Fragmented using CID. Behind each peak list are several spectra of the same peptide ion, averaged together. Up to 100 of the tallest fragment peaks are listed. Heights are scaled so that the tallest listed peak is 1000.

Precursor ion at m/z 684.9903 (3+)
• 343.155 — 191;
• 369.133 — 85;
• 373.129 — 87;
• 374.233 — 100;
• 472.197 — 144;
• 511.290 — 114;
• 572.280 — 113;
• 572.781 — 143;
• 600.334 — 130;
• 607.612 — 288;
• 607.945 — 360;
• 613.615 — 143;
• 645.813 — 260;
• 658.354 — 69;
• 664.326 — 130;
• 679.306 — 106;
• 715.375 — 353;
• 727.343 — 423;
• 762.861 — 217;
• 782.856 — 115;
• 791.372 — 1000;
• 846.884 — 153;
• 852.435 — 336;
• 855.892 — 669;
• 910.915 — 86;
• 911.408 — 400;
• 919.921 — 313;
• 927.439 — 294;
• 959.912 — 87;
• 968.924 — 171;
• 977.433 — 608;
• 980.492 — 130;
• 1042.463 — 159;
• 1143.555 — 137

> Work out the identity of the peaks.
343.155: b3; 373.129: int DQE; 374.233: y4; 472.197: b4; 511.290: y5; 572.280: y10++; 572.781: y10++ isotope; 613.615: y16+++; 645.813: y11++; 658.354: y6; 679.306: prec-NH3+++; 715.375: y7; 727.343: y12++; 762.861: y13++; 782.856: y14-NH3++; 791.372: y14++; 846.884: y15-H2O++; 852.435: y8; 855.892: y15++; 910.915: y16-H2O++; 911.408: y16-NH3++; 919.921: y16++; 968.924: y17-NH3++; 977.433: y17++; 980.492: y9; 1143.555: y10

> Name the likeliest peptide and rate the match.
VDQEGAYFYQHGFHVGAK, 0.99